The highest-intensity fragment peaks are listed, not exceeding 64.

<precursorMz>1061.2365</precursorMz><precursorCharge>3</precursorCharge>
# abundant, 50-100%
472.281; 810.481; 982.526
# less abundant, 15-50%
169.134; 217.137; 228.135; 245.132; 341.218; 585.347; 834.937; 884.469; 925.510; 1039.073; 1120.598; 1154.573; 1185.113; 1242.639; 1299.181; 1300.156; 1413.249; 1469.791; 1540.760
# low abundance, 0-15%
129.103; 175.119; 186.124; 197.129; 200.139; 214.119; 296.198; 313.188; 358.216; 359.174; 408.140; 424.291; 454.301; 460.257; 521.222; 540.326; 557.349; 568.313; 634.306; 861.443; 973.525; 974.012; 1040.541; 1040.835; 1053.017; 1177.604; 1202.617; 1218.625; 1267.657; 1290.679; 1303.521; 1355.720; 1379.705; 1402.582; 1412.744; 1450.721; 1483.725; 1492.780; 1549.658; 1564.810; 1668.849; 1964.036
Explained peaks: y1 +R (175.119), y4 +PIS (472.281), y7 +PLQ (810.481), y8 +D (925.510), y9 +D (1040.541), y10 +N (1154.573), y11 +I (1267.657), y13 +SE (1483.725), y14 +G (1540.760), y15 +K (1668.849), y15^2 (834.937), y16^2 +V (884.469), y18 +PV (1964.036), y18^2 (982.526), y19^2 +I (1039.073), y20^2 +Y (1120.598), y21^2 +E (1185.113), y22^2 +D (1242.639), y23^2 +L (1299.181), y25^2 +NL (1412.744), b2 +LM (245.132), b3 +L (358.216), b5 +NL (585.347), b10 (1218.625), b24^2 (1355.720), y4-NH3^2 (228.135), y12-NH3 (1379.705), y18-H2O^2 (973.525), y18-NH3^2 (974.012), y23-NH3^2 (1290.679), b5-NH3 (568.313), b21-H2O^2 (1177.604), a2 (217.137), a5 (557.349), internal PV-CO (169.134), internal KG (186.124), internal PV (197.129), internal PVV (296.198), internal LNL (341.218), internal MLN (359.174), internal DEY (408.140), internal PVVK (424.291), internal LNLL (454.301), internal LDEY (521.222), y25^2 iso1 (1413.249)
Candidate peptides: {"LMLNLLDEYIPVVKGSEINDDPLQPISR": "99%"}
Formula: C142H233N35O45S | Monoisotopic mass: 3180.6741 Da | Mass error: +4.3 ppm | Intensity explained: 82% | Neutral mass: 3180.688 Da

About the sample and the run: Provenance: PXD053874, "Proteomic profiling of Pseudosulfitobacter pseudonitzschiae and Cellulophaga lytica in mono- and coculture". Species in the dataset: Cellulophaga lytica and Pseudosulfitobacter pseudonitzschiae. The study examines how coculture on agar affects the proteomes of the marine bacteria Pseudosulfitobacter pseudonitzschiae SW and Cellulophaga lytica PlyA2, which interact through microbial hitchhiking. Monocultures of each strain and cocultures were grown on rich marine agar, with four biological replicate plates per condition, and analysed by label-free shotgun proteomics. Experimental condition: material: cells from agar colonies; medium: RMAR agar (1.2% agar). The digesting enzyme was trypsin. How were the spectra acquired? On Orbitrap Exploris 480, using HCD.